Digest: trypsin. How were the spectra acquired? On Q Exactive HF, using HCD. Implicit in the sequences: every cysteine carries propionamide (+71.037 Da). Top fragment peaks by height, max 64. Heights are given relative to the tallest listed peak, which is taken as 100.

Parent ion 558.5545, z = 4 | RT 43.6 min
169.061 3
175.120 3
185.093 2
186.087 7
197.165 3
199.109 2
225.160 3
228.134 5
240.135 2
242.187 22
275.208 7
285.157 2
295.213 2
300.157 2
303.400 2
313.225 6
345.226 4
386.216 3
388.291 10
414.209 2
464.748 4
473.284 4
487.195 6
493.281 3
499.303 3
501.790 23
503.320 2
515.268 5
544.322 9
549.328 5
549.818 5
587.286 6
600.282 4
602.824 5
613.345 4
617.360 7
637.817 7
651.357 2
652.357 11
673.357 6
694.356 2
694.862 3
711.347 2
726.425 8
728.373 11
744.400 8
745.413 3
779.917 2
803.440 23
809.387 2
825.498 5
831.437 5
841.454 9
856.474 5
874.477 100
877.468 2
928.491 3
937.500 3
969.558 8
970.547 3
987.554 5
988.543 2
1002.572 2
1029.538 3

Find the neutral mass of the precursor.
It comes to 2230.189 Da, via (m/z − 1.00728) × 4.

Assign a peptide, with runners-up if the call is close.
KREEEHKPVAVPSAEAQGLR - 99%

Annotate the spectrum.
175.120	y1
345.226	y3
464.748	y9²⁺
473.284	y4
544.322	y5
602.824	b10²⁺
652.357	b11²⁺
673.357	y6
744.400	y7
779.917	b14²⁺
809.387	b6
831.437	y8
928.491	y9
937.500	b7

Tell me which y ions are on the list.
y1, y3, y4, y5, y6, y7, y8 and y9.